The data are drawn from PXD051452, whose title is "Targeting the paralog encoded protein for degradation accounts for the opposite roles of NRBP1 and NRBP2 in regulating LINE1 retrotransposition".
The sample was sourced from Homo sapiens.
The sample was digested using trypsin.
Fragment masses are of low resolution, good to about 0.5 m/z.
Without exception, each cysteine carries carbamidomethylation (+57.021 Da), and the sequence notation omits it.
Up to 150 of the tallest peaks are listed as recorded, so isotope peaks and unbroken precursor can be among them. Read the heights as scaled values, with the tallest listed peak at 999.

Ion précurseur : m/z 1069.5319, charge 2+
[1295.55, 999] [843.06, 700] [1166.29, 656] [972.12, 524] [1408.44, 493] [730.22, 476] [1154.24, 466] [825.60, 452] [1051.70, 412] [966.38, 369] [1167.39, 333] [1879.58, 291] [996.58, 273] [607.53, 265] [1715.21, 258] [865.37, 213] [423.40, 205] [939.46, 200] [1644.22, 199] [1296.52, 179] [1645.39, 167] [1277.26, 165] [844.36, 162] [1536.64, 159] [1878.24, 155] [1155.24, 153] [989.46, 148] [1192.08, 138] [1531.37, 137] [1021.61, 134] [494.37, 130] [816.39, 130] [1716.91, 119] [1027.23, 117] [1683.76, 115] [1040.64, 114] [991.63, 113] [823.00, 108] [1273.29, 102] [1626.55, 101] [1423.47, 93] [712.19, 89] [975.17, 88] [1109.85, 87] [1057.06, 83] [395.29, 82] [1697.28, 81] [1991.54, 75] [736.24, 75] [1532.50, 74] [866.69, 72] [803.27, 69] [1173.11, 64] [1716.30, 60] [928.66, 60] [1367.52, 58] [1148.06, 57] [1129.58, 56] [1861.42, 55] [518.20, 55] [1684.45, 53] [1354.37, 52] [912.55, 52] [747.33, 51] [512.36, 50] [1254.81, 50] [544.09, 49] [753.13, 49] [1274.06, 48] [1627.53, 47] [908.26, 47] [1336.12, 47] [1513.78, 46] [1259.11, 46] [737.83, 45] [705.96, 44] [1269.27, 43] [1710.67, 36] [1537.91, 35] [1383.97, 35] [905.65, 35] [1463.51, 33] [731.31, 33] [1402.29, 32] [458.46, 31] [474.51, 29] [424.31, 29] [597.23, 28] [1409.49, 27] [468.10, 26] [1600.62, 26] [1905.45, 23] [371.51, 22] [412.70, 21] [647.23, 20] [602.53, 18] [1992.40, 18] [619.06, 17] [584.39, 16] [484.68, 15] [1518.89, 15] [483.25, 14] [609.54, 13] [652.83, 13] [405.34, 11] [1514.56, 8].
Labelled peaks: 423.40 (y3 +YLK) | 494.37 (y4 +A) | 607.53 (y5 +L) | 736.24 (y6 +E) | 865.37 (y7 +E) | 966.38 (y8 +T) | 1166.29 (y10 +SL) | 1295.55 (y11 +E) | 1408.44 (y12 +I) | 1536.64 (y13 +Q) | 1683.76 (y14 +M[Oxidation]) | 730.22 (b6) | 843.06 (b7 +I) | 972.12 (b8 +E) | 1273.29 (b11 +SLT) | 1531.37 (b13 +EE) | 712.19 (b6-H2O) | 1626.55 (b14-H2O) | 424.31 (y3+i) | 731.31 (b6+i) | 1167.39 (y10+i) | 1296.52 (y11+i) | 1409.49 (y12+i) | 1532.50 (b13+i)
Best match: [Delta:H(2)C(2)]-ADLEM[Oxidation]QIESLTEELAYLK - 85% / none of these - 15%
Theoretical neutral mass: 2137.0501 Da | Mass error: -0.4 ppm | Intensity explained: 48% | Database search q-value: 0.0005 | Protein: Keratin, type I cytoskeletal 10 (KRT10, P13645) | Location: 267-284 | Species: Homo sapiens | Neutral mass: 2137.049 Da